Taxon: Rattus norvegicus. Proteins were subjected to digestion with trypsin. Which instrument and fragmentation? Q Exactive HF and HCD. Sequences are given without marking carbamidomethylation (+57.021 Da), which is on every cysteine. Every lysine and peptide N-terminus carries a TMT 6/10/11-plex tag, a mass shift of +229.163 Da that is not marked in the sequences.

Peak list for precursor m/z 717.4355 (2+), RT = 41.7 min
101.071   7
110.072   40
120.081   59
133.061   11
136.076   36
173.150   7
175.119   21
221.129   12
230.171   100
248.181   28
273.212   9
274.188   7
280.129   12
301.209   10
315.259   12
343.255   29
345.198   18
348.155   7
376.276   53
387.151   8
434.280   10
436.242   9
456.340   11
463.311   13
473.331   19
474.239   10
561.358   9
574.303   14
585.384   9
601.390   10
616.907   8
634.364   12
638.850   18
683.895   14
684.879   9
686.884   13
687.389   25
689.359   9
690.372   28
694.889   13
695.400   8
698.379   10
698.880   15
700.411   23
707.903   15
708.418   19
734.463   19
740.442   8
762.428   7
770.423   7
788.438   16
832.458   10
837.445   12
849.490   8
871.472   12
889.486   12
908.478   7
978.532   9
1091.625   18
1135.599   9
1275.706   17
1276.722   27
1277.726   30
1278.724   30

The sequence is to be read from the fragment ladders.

Taking the precursor at m/z 717.4355 with its charge of 2+, we get a neutral mass of 1432.856 Da.

Start at 19.018 (water plus a proton) and follow the y series from the C-terminus:
y1 376.276: +357.258 = K(+229.16)
y2 463.311: +87.035 = S
y ion 734.463: +271.152 = an unresolved gap
y ion 849.490: +115.027 = D
y ion 978.532: +129.042 = E
y ion 1091.625: +113.093 = L/I
Delta mass, final y ion to intact peptide (MH+): 342.24 = L/I with the terminal +229.16

b-ion ladder, read starting at the N-terminus, from a single proton (1.007):
b1 343.255: +342.248 = L/I with the terminal +229.16
b2 456.340: +113.085 = L/I
b3 585.384: +129.044 = E
b4 700.411: +115.027 = D

These singly charged ions give only part of the sequence: LLED[271.152]SK. Leu and Ile weigh the same, so both are written L.

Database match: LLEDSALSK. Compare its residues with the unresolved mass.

- SAL: calculated 271.153, observed 271.152
Calculated mass 1432.854 Da; observed 1432.856 Da.

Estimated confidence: 99%
Matched peaks:
* 376.28 = y(1)
* 463.31 = y(2)
* 734.46 = y(5)
* 849.49 = y(6)
* 978.53 = y(7)
* 1091.63 = y(8)
* 343.26 = b(1)
* 456.34 = b(2)
* 585.38 = b(3)
* 700.41 = b(4)
* 832.46 = y(6)-NH3
* 315.26 = a(1)
* 230.17 = tag ion